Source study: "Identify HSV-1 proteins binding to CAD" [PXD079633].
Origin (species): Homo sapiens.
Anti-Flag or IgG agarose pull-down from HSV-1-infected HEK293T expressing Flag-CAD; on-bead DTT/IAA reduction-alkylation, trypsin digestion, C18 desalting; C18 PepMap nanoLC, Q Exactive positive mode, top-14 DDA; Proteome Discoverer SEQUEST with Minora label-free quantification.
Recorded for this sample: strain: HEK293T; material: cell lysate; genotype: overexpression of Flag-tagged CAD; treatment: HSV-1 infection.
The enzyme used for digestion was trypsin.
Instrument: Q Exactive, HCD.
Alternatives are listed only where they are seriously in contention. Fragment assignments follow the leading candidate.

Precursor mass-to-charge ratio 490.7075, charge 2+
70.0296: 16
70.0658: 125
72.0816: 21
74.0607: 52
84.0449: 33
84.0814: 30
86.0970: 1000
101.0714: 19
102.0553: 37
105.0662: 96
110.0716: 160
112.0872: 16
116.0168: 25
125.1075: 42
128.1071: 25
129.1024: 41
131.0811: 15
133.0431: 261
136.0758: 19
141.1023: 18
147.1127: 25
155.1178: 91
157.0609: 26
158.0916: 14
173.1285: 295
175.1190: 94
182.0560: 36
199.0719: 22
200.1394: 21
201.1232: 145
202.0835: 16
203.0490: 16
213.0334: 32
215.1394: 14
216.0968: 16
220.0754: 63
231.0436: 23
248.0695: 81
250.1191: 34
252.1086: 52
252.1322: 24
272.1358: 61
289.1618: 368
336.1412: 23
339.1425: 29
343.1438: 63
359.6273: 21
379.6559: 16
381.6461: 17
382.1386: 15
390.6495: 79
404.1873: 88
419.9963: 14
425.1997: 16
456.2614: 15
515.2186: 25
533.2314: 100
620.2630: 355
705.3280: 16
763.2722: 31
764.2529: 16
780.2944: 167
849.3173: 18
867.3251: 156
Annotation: [(175.1190, "y1 +R"), (289.1618, "y2 +N"), (404.1873, "y3 +D"), (533.2314, "y4 +E"), (620.2630, "y5 +S"), (780.2944, "y6 +C(+57.02)"), (390.6495, "y6(2+)"), (867.3251, "y7 +S"), (201.1232, "b2 +LS"), (158.0916, "y1-NH3"), (272.1358, "y2-NH3"), (515.2186, "y4-H2O"), (763.2722, "y6-NH3"), (381.6461, "y6-H2O(2+)"), (382.1386, "y6-NH3(2+)"), (849.3173, "y7-H2O"), (343.1438, "b3-H2O"), (173.1285, "a2"), (220.0754, "internal-SC(+57.02)-CO"), (248.0695, "internal-SC(+57.02)"), (84.0449, "imm. E-H2O"), (86.0970, "imm. L/I"), (102.0553, "imm. E"), (112.0872, "imm. R-NH3"), (133.0431, "imm. C(cam)")]
Candidate peptides: {"LSC(+57.02)SEDNR": "confident, 99%"}
Modifications: carbamidomethylation on C3
Error: -2.5 ppm
Share of listed intensity explained: 73%
Cleavages seen: 7 of 7
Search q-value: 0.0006
Peptide ends: one end was not made by the enzyme
Order not fixed by the main ion series: none